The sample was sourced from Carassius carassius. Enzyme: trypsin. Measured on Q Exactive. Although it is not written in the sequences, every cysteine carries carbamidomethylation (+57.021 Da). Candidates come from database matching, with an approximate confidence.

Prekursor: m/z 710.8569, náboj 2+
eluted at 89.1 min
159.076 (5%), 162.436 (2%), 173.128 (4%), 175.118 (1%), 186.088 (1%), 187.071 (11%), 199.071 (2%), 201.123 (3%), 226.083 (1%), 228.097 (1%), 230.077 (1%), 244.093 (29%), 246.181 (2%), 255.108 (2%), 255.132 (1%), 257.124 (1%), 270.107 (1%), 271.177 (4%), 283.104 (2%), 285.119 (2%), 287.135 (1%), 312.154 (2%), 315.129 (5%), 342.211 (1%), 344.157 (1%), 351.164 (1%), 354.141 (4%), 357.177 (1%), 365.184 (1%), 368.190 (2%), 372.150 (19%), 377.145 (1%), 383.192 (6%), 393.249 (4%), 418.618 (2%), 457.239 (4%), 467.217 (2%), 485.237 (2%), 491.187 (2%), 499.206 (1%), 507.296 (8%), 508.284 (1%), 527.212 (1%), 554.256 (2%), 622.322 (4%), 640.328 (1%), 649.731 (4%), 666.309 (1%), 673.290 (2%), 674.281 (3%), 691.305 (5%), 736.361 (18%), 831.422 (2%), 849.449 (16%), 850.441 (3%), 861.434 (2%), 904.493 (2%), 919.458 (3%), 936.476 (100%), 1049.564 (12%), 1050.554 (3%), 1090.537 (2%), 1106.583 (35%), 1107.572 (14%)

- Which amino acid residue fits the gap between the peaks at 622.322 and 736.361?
  The observed gap, 114.039, agrees with the residue mass of asparagine (N), 114.043.

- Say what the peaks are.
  [(246.181, "y(2)"), (393.249, "y(3)"), (507.296, "y(4)"), (622.322, "y(5)"), (736.361, "y(6)"), (849.449, "y(7)"), (936.476, "y(8)"), (1049.564, "y(9)"), (1106.583, "y(10)"), (187.071, "b(2)"), (244.093, "b(3)"), (315.129, "b(4)"), (372.150, "b(5)"), (485.237, "b(6)"), (919.458, "y(8)-NH3"), (226.083, "b(3)-H2O"), (354.141, "b(5)-H2O"), (554.256, "b(7)-H2O"), (159.076, "a(2)"), (287.135, "a(4)"), (344.157, "a(5)"), (457.239, "a(6)"), (173.128, "internal-IS-CO"), (186.088, "internal-GAG"), (201.123, "internal-IS"), (230.077, "internal-ND"), (257.124, "internal-AGAG"), (377.145, "internal-DNF"), (491.187, "internal-NDNF")]

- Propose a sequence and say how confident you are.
    DAGAGISLNDNFVK | 99%

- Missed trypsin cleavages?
  No, none.

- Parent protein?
  Glyceraldehyde-3-phosphate dehydrogenase (LOC113059250, A0A6P6LIX5, Carassius auratus), residues 296 to 309; it is shared, with other genes numbering 1.

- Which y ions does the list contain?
  y2, y3, y4, y5, y6, y7, y8, y9 and y10.

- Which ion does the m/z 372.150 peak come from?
  m/z 372.150 = b(5); the first 5 residues (DAGAG), charge 1+.